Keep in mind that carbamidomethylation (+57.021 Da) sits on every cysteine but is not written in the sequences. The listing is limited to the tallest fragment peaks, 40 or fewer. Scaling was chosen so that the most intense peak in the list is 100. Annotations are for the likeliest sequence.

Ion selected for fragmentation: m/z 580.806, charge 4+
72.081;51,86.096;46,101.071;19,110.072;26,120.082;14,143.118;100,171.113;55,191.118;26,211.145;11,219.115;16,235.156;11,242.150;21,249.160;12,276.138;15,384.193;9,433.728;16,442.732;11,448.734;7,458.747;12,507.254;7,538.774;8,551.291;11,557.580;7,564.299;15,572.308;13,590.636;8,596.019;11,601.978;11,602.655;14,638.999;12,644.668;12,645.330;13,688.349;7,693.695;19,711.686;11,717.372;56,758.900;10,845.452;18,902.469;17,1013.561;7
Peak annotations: y5 = 551.291, y6 +H = 688.349, y15^2 = 845.452, y16^2 +N = 902.469, y16^3 = 601.978, y17^3 +Q = 644.668, y18^3 +F = 693.695, y19^3 +A = 717.372, b2 +AV = 171.113, b3 +A = 242.150, b16^3 = 590.636, a2 = 143.118, internal-AF-CO = 191.118, internal-AF = 219.115, immonium V = 72.081, immonium L/I = 86.096, immonium Q = 101.071, immonium H = 110.072, immonium F = 120.082
Proposed sequence: AVAFQNPQAHVIENLHAAAYR
Match probability: 0.90
PTMs: none; Formula: C104H158N32O29; Monoisotopic mass: 2319.1872 Da; Bond coverage: 7 of 20; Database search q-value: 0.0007

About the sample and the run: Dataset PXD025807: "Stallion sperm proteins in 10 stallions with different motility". organism=Equus caballus. The sample: material: spermatozoa; method: reversed-phase UHPLC, positive ESI, Q-TOF, auto MS/MS, label-free. Digestion was done with trypsin. The data were collected using CID fragmentation.